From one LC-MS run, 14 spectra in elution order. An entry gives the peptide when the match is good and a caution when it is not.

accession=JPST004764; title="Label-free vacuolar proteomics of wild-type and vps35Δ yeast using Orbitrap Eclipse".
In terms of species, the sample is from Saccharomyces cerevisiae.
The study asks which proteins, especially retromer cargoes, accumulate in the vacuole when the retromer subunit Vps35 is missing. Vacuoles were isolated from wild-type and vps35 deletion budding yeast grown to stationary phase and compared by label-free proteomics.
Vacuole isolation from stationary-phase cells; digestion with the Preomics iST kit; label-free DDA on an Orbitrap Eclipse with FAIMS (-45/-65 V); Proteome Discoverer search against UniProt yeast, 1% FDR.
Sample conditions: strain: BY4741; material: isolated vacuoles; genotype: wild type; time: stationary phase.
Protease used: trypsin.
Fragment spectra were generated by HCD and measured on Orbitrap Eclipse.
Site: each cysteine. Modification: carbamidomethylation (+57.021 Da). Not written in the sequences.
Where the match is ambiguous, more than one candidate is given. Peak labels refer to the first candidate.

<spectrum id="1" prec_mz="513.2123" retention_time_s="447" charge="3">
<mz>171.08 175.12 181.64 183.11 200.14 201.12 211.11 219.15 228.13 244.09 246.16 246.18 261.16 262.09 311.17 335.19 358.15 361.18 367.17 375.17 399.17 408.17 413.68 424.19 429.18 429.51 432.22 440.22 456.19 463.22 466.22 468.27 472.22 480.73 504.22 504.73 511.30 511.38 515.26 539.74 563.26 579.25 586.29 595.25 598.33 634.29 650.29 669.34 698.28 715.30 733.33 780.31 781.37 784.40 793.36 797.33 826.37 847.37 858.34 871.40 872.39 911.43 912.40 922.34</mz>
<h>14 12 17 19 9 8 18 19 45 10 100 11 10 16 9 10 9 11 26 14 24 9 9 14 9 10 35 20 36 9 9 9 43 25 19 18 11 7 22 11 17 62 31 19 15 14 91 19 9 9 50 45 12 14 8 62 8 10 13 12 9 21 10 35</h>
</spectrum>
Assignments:
y10-17(2+): 595.25
y5: 598.33
y7: 784.40
y9(2+): 539.74
y4: 511.30
y6(2+): 335.19
y2: 261.16
y8(2+): 466.22
Best match: ESDQM[Oxidation]M[Oxidation]DASHLNK (confidence 90%)
Calculated monoisotopic mass: 1536.6185 Da; Backbone bonds with an ion: 7 of 12; Precursor neutral mass: 1536.615 Da

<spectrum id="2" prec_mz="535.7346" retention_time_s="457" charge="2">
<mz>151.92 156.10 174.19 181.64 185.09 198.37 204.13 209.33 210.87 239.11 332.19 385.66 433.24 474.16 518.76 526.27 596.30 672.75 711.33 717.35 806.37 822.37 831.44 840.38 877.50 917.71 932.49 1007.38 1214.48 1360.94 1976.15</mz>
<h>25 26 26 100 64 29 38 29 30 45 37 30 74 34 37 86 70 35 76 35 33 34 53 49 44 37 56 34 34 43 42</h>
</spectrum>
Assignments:
y6: 711.33
y4: 433.24
y5: 596.30
y7: 840.38
y2: 204.13
y3: 332.19
y7-18: 822.37
Best match: ETEDYTQGK (confidence 99%)
Calculated monoisotopic mass: 1069.4564 Da; Backbone bonds with an ion: 6 of 8; Precursor neutral mass: 1069.455 Da

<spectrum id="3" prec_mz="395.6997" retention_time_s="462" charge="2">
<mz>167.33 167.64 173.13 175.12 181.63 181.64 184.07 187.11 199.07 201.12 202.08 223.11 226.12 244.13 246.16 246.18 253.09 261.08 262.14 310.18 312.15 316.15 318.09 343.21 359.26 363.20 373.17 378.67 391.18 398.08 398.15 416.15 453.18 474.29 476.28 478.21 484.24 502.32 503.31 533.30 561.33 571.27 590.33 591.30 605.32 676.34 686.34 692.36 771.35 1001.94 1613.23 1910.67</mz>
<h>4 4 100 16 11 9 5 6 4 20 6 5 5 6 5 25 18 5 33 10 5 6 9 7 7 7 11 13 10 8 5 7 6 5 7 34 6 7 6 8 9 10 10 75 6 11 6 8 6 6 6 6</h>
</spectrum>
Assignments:
y2: 246.18
y6: 676.34
y5: 561.33
y3: 359.26
a2: 202.08
y4: 474.29
Best match: NDSDLVK (confidence 90%)
Calculated monoisotopic mass: 789.3868 Da; Backbone bonds with an ion: 5 of 6; Precursor neutral mass: 789.385 Da
Likely co-fragmented peptide: YDHEASSSYK, charge 3, m/z 396.17; its peaks: y2 310.18, b3 416.15, y4 484.24, y5 571.27, y7 771.35

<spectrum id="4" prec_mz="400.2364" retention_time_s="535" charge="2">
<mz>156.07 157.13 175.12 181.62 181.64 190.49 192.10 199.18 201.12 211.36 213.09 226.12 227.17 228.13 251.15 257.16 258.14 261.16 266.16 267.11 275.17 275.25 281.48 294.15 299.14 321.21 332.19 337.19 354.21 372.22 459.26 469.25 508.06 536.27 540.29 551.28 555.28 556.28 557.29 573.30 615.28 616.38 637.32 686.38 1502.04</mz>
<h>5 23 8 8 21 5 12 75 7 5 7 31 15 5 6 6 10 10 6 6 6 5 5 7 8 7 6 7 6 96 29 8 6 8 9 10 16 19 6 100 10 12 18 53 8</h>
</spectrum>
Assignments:
y5: 573.30
y3: 372.22
a2: 199.18
y6: 686.38
int PQ: 226.12
y4: 459.26
y5-18: 555.28
b2: 227.17
y2-17: 258.14
y2-18: 257.16
y3-18: 354.21
y2: 275.17
int LN: 228.13
Best match: LLNSPQK (confidence 99%)
Calculated monoisotopic mass: 798.4600 Da; Backbone bonds with an ion: 5 of 6; Precursor neutral mass: 798.458 Da

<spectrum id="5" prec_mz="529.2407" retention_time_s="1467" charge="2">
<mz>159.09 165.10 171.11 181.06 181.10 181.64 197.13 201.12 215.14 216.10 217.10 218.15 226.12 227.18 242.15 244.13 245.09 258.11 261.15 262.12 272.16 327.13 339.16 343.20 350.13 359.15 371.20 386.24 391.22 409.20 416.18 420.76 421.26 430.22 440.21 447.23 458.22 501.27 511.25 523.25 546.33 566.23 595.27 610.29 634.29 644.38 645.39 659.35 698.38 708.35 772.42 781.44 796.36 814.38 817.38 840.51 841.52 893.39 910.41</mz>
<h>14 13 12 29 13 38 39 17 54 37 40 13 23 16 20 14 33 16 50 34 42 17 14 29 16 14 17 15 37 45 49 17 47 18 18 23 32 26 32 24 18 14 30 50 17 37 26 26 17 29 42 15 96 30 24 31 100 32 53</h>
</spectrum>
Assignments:
y6: 796.36
y7: 910.41
y4: 610.29
y2: 261.15
b2: 262.12
b2-17: 245.09
y7-17: 893.39
y3: 447.23
int GEY: 350.13
y2-17: 244.13
imm W: 159.09
Best match: FNGEYWNK (confidence 98%)
Calculated monoisotopic mass: 1056.4665 Da; Backbone bonds with an ion: 5 of 7; Precursor neutral mass: 1056.467 Da

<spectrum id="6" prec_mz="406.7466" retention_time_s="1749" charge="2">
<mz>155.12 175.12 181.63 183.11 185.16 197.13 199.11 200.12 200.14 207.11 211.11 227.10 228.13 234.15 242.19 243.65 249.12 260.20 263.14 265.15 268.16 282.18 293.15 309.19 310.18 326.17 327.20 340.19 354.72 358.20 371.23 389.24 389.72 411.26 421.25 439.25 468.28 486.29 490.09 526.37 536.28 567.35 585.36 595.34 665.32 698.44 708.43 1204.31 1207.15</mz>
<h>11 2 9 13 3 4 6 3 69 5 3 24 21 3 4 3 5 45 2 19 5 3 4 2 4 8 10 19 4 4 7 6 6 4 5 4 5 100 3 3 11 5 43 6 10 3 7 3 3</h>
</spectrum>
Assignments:
y4: 486.29
a2: 200.14
y2: 260.20
y5: 585.36
int PE: 227.10
b2: 228.13
int PEL: 340.19
b3: 327.20
int VPE: 326.17
y3-18: 371.23
y3: 389.24
int PE-28: 199.11
y5-18: 567.35
y4-18: 468.28
b3-17: 310.18
int VP: 197.13
int LVPE: 439.25
y2-18: 242.19
y4(2+): 243.65
y6: 698.44
b2-17: 211.11
b3-18: 309.19
Best match: NLVPELK (confidence 99%)
Calculated monoisotopic mass: 811.4804 Da; Backbone bonds with an ion: 5 of 6; Precursor neutral mass: 811.479 Da

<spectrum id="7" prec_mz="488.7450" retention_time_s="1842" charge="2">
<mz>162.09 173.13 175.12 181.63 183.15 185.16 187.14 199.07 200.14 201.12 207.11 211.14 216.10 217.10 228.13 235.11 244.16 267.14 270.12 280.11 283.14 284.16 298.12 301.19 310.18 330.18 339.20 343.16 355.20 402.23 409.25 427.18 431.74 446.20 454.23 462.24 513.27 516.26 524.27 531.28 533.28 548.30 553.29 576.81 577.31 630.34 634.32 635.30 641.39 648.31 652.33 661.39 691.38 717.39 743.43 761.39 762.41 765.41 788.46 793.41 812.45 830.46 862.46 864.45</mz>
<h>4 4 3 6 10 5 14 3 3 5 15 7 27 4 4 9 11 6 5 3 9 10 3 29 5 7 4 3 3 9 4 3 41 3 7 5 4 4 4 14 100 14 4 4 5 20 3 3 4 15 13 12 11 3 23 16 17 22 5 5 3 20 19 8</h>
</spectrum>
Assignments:
y4: 533.28
a3: 301.19
b2: 216.10
y6: 761.39
y5: 648.31
y4(2+): 267.14
y4-17: 516.26
b2-17: 199.07
b4-17: 427.18
int NLD: 343.16
y1: 175.12
Best match: TNLDPFNR (confidence 95%)
Calculated monoisotopic mass: 975.4774 Da; Backbone bonds with an ion: 4 of 7; Precursor neutral mass: 975.475 Da

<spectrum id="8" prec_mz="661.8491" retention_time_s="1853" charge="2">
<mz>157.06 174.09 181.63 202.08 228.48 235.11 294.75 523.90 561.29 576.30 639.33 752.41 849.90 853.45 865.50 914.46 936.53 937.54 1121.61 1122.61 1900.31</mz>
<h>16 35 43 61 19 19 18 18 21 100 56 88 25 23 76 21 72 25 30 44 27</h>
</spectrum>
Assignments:
y6: 752.41
y7: 865.50
y8: 936.53
b2: 202.08
y5: 639.33
a2: 174.09
y10: 1121.61
Best match: NSGQAILYETVK (confidence 90%)
Calculated monoisotopic mass: 1321.6878 Da; Backbone bonds with an ion: 5 of 11; Precursor neutral mass: 1321.684 Da

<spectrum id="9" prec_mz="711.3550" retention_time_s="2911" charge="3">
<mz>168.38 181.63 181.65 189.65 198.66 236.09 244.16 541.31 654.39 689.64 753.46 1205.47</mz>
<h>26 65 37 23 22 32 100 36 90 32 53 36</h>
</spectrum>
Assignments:
y2: 244.16
b6: 654.39
b7: 753.46
b5: 541.31
Best match: RLDGVIVM[Oxidation]SGDM[Oxidation]EPWGIPK (confidence 60%)
Precursor neutral mass: 2131.043 Da

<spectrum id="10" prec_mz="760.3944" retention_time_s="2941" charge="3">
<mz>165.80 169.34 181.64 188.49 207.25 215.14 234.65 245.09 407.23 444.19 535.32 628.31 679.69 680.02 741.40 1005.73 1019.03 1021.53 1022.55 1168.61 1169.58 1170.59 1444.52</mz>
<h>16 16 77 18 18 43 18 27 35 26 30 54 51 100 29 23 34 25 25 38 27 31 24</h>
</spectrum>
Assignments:
y18(3+) iso1: 680.02
int PM[Oxidation]AQLA: 628.31
y18(3+): 679.69
a2: 215.14
y3: 407.23
y18(2+): 1019.03
y4: 535.32
int PM[Oxidation]AQ: 444.19
y9: 1021.53
Best match: LEPM[Oxidation]AQLAIQFGNDSIKPYK (confidence 90%)
Calculated monoisotopic mass: 2278.1668 Da; Backbone bonds with an ion: 4 of 19; Precursor neutral mass: 2278.161 Da

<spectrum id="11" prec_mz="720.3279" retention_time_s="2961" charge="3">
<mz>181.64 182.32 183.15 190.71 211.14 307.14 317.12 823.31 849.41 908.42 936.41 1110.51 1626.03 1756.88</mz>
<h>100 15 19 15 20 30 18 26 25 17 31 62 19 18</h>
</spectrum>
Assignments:
y10: 1110.51
y2: 307.14
b7: 823.31
y7: 849.41
y16(2+): 908.42
Best match: TNQGFCDIISSSSNELVCK (confidence 90%)
Calculated monoisotopic mass: 2157.9671 Da; Backbone bonds with an ion: 5 of 18; Precursor neutral mass: 2157.962 Da

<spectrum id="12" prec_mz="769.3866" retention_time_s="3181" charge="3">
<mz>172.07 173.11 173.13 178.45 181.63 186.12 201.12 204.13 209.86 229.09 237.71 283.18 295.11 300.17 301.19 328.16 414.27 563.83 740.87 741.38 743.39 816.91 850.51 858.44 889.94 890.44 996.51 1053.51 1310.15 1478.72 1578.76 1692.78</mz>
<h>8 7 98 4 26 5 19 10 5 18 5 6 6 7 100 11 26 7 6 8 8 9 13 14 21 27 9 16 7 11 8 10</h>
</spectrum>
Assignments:
y3: 301.19
a2: 173.13
y15(2+) iso1: 890.44
y4: 414.27
y15(2+): 889.94
b2: 201.12
int NGG: 229.09
y19(2+): 1053.51
y8: 850.51
int VNGG: 328.16
y2: 204.13
y18(2+): 996.51
int NG: 172.07
y10(2+): 563.83
y3-18: 283.18
int FM[Oxidation]: 295.11
y2-18: 186.12
Best match: TVNGGVFM[Oxidation]NDEYLSHVILPGK (confidence 90%)
Calculated monoisotopic mass: 2305.1413 Da; Backbone bonds with an ion: 8 of 20; Precursor neutral mass: 2305.138 Da

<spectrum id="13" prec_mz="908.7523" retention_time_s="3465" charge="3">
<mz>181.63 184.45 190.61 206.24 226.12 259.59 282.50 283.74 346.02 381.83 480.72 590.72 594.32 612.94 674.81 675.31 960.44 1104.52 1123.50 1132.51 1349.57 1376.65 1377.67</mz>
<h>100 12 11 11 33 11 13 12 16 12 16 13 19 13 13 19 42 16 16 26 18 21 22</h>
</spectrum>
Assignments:
y9: 960.44
int PAG: 226.12
b9: 1132.51
b11: 1376.65
y12(2+) iso1: 675.31
y9(2+): 480.72
y10: 1123.50
a9: 1104.52
y12(2+): 674.81
Best match: YFWLDHNGVPFPQYPAGM[Oxidation]NETPK (confidence 60%)
Precursor neutral mass: 2723.235 Da

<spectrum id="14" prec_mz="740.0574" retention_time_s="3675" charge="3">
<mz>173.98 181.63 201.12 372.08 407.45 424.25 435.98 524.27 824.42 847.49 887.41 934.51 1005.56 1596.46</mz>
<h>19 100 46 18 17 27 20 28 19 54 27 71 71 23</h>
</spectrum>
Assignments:
y8: 934.51
y9: 1005.56
y7: 847.49
b2: 201.12
y4: 524.27
y7(2+): 424.25
b9: 887.41
Best match: LSDQASLGDLNVASPLLTFEK (confidence 90%)
Calculated monoisotopic mass: 2217.1529 Da; Backbone bonds with an ion: 6 of 20; Precursor neutral mass: 2217.150 Da